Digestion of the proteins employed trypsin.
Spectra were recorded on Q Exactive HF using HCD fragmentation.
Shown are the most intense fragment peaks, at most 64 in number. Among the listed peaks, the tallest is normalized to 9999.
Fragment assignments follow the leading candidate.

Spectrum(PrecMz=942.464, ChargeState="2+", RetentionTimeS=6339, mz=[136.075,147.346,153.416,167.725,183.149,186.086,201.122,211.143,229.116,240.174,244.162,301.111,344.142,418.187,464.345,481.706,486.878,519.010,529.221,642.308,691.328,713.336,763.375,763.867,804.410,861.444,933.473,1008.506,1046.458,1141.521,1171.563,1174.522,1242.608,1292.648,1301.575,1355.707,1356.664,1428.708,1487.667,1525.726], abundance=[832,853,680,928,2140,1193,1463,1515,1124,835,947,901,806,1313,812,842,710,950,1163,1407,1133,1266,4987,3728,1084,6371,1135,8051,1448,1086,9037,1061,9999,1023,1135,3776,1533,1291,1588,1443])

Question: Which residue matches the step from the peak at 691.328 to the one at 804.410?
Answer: The residue mass of leucine or isoleucine (L/I) is 113.084, which matches the gap of 113.082.

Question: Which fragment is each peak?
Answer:
y6: 691.328
y7 +L: 804.410
y8 +G: 861.444
y9 +F: 1008.506
y10 +Y: 1171.563
y11 +A: 1242.608
y12 +L: 1355.707
b2 +DL: 229.116
b3 +D: 344.142
b5 +GQ: 529.221
b6 +L: 642.308
b7 +A: 713.336
a2: 201.122
precursor-18^2: 933.473
int. GQ: 186.086
int. DGQ: 301.111
imm(Y): 136.075

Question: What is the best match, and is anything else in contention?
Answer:
- DLDGQLAYFGLQTESAR - very strong

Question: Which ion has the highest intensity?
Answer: The peak at m/z 1242.608 belongs to y11, i.e. the last 11 residues (AYFGLQTESAR), charge 1+.

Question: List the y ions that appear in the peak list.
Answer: y6, y7, y8, y9, y10, y11 and y12.